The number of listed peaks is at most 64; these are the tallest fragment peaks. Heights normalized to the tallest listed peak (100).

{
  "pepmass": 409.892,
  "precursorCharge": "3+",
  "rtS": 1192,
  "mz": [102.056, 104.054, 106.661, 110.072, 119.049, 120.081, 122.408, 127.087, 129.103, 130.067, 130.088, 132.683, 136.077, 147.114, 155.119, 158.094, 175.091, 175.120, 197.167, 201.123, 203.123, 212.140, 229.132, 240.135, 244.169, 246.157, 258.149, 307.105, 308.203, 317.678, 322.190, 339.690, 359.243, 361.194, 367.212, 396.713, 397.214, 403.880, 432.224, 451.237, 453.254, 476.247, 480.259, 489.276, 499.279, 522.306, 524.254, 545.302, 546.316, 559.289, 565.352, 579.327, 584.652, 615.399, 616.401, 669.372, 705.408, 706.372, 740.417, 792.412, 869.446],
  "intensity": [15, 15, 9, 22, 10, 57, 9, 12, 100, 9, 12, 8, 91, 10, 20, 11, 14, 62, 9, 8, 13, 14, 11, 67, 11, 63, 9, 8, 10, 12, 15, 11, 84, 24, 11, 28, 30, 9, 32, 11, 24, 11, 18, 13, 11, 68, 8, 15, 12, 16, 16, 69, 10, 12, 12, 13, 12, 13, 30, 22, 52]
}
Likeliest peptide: VMKEAFYIAR
Estimated probability: 99%
Theoretical neutral mass: 1226.6482 Da | Protein's organism: Acididesulfobacillus acetoxydans
Peak annotations: 102.056 = immonium E; 104.054 = immonium M; 120.081 = immonium F; 136.077 = immonium Y; 158.094 = y1-NH3; 175.120 = y1; 203.123 = a2; 229.132 = y2-NH3; 246.157 = y2; 359.243 = y3; 403.880 = parent-H2O+++; 499.279 = y8++; 522.306 = y4; 559.289 = b5; 669.372 = y5; 706.372 = b6; 740.417 = y6; 869.446 = y7

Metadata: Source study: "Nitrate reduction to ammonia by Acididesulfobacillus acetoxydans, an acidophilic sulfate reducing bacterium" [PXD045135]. Species: Acididesulfobacillus acetoxydans. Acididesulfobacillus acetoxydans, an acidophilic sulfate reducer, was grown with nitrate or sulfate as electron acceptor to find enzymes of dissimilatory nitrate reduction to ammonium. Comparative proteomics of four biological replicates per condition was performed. Sample details: strain: DSM 29876; material: cells; medium: anoxic basal medium with glycerol and yeast extract; time: mid-exponential phase; treatment: sulfate as electron acceptor (20 mM sulfate). The digesting enzyme was trypsin. The mass spectrometer used was Orbitrap Exploris 480, with HCD as the fragmentation method.